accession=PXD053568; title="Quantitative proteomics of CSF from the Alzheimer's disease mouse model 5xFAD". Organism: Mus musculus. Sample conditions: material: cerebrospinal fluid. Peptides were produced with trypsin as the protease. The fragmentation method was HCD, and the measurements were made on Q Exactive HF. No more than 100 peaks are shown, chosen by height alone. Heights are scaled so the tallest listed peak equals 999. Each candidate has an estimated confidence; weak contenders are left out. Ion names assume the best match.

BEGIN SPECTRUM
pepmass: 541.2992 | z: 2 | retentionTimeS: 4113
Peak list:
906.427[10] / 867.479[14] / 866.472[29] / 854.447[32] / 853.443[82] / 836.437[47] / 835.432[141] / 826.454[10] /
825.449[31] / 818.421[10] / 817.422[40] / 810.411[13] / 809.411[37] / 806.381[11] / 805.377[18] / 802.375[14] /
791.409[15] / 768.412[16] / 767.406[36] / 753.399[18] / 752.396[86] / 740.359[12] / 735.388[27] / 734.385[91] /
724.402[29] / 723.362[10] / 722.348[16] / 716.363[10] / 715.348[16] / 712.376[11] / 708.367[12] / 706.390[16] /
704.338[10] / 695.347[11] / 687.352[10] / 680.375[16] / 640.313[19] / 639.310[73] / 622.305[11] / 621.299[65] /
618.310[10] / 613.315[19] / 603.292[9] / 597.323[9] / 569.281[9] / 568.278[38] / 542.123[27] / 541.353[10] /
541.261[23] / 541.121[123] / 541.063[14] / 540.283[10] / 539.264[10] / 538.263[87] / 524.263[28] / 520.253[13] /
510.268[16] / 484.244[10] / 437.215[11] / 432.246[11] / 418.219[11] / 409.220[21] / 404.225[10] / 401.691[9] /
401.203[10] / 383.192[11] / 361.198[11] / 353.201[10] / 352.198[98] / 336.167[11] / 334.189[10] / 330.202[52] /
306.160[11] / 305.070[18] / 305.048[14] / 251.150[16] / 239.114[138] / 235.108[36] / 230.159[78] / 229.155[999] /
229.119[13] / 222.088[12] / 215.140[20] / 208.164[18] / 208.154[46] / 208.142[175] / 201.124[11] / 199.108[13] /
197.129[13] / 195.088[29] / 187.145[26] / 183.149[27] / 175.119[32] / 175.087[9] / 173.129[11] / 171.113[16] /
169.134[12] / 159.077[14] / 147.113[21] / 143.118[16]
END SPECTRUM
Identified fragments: 229.155: y2, 330.202: y3, 239.114: b2, 352.198: b3, 409.220: b4, 538.263: b5, 639.310: b6, 752.396: b7, 853.443: b8, 334.189: b3-H2O, 520.253: b5-H2O, 621.299: b6-H2O, 734.385: b7-H2O, 835.432: b8-H2O, 418.219: b8-H2O 2+, 510.268: a5, 724.402: a7, 825.449: a8, 143.118: int(LG-CO), 171.113: int(LG), 187.145: int(TL-CO), 197.129: int(TL-H2O), 199.108: int(TP), 215.140: int(TL), 251.150: int(HL), 401.203: int(LGET), 437.215: int(HLGE), 230.159: y2 isotope, 353.201: b3 isotope, 539.264: b5 isotope, 622.305: b6-H2O isotope, 640.313: b6 isotope, 735.388: b7-H2O isotope, 753.399: b7 isotope, 826.454: a8 isotope, 836.437: b8-H2O isotope, 854.447: b8 isotope
Assignment: THLGETLTPL (confidence 99%)
Chemical formula: C48H80N12O16
Mass error: +2.1 ppm
Share of listed intensity explained: 65%
Backbone bonds with an ion: 7 of 9
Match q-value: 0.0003
Protein: Neurosecretory protein VGF (Vgf, Q0VGU4)
Protein positions: 259-268
Precursor neutral mass: 1080.584 Da